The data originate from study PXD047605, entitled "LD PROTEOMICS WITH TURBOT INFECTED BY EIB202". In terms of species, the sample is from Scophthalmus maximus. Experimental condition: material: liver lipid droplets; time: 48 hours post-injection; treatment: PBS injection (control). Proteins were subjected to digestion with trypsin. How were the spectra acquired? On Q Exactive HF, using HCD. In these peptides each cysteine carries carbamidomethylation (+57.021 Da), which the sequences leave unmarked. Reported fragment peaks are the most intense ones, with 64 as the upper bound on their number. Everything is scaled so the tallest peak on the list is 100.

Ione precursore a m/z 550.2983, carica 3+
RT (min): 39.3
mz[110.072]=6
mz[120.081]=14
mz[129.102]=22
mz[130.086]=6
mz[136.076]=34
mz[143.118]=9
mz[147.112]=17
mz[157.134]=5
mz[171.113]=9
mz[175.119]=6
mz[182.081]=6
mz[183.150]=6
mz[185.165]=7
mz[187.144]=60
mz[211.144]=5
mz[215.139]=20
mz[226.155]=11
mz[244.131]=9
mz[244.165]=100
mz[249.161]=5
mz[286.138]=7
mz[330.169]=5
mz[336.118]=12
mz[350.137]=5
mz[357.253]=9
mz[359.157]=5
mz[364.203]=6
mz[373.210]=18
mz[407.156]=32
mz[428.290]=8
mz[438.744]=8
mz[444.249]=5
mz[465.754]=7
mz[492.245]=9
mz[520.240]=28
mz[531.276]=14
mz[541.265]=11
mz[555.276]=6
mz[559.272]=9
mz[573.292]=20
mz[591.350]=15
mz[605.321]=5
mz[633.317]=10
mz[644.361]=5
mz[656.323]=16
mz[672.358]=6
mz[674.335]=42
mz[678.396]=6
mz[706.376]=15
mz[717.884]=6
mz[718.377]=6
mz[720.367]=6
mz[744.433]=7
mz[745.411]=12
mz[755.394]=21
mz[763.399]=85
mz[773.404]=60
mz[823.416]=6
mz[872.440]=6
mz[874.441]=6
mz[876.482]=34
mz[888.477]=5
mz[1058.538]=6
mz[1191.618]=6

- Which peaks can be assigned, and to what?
  147.112  y1+
244.165  y2+
357.253  y3+
428.290  y4+
591.350  y5+
706.376  y6+
763.399  y7+
876.482  y8+
438.744  y8++
1191.618  y11+
717.884  y13++
215.139  b2+
330.169  b3+
573.292  b5+
674.335  b6+
773.404  b7+
1058.538  b10+
129.102  y1-H2O+
130.086  y1-NH3+
226.155  y2-H2O+
555.276  b5-H2O+
656.323  b6-H2O+
755.394  b7-H2O+
187.144  a2+
745.411  a7+
143.118  internal LG-CO
171.113  internal LG
183.150  internal IP-CO
211.144  internal IP
244.131  internal DK
286.138  internal LGD
336.118  internal GDY
350.137  internal DYA
359.157  internal DKD
407.156  internal GDYA
444.249  internal KDTV
136.076  imm Y

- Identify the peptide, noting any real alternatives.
  * TLDKDTVLGDYAIPK [99%]

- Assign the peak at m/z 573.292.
  The ion b5+ gives the peak at m/z 573.292; it corresponds to the first 5 residues (TLDKD), charge 1+.